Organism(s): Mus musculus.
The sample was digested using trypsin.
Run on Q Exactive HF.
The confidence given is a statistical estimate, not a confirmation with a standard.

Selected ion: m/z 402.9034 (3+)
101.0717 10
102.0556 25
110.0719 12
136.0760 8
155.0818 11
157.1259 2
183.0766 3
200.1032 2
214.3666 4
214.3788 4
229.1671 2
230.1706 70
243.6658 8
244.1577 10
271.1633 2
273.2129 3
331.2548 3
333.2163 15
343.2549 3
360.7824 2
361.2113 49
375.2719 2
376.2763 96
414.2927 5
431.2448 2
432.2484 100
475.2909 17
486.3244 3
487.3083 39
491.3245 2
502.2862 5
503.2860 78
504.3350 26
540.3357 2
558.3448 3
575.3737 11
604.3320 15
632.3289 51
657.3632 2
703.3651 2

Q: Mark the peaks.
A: 101.07: immonium Q | 102.06: immonium E | 200.10: int. AQ | 230.17: intact tag | 244.16: y2-NH3^2+ | 333.22: a1 | 361.21: b1 | 376.28: y1 | 432.25: b2 | 475.29: a3 | 486.32: y2-H2O | 487.31: y2-NH3 | 503.29: b3 | 504.34: y2 | 558.34: y3-NH3 | 575.37: y3 | 604.33: a4 | 632.33: b4 | 703.37: b5

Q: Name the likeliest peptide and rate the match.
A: [TMT6plex]-MAAEAQK[TMT6plex] (very strong, 99%)

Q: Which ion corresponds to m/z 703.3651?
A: m/z 703.3651 represents b5, namely the first 5 residues (MAAEA), charge 1+.

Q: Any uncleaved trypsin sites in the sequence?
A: None were missed.

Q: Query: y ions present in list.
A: y1, y2 and y3.